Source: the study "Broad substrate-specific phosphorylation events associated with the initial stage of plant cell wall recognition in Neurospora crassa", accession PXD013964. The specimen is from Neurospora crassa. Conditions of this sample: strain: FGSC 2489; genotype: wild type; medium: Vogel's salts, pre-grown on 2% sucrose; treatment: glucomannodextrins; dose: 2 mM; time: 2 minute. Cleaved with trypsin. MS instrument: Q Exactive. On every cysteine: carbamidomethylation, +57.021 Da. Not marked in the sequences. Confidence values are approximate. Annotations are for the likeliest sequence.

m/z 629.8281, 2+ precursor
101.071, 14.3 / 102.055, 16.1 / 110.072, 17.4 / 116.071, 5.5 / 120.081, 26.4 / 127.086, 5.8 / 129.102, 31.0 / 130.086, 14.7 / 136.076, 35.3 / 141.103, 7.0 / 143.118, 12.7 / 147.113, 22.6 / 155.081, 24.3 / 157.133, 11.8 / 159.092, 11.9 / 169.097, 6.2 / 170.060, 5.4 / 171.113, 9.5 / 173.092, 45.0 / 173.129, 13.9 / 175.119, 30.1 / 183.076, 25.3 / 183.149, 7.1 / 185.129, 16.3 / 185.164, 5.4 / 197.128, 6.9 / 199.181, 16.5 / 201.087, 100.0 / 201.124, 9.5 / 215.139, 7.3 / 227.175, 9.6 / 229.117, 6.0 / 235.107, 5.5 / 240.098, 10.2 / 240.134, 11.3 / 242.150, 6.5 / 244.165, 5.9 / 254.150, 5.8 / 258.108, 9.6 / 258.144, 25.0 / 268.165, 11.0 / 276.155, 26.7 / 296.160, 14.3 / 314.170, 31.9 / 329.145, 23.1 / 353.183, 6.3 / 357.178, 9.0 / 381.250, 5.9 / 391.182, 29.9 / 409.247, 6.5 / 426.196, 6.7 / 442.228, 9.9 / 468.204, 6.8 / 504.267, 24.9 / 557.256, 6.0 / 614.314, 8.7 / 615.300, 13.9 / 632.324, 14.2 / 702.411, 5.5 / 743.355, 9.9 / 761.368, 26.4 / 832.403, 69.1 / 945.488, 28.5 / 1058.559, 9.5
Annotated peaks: imm. Q at 101.071; a(1) at 102.055; y(1)-H2O at 129.102; y(1)-NH3 at 130.086; y(1) at 147.113; internal AL-CO at 157.133; a(2) at 173.092; b(2)-H2O at 183.076; internal AL at 185.129; internal LL-CO at 199.181; b(2) at 201.087; internal LD-CO at 201.124; internal LL at 227.175; internal LD at 229.117; internal EQ-H2O at 240.098; internal QL at 242.150; internal EQ at 258.108; y(2)-H2O at 258.144; y(2) at 276.155; b(3)-H2O at 296.160; b(3) at 314.170; internal AEQ at 329.145; internal QLD at 357.178; y(3) at 391.182; b(4)-H2O at 409.247; internal LAEQ at 442.228; y(4) at 504.267; y(5)-H2O at 614.314; y(5)-NH3 at 615.300; y(5) at 632.324; y(6)-H2O at 743.355; y(6) at 761.368; y(7) at 832.403; y(8) at 945.488
Best candidate: EALLAEQLDEK (high)
Molecular formula: C54H91N13O21
Calculated monoisotopic mass: 1257.6452 Da
Precursor mass error: -2.9 ppm
Backbone bonds with an ion: 9 of 10
Residues the ladder does not order: E1-A2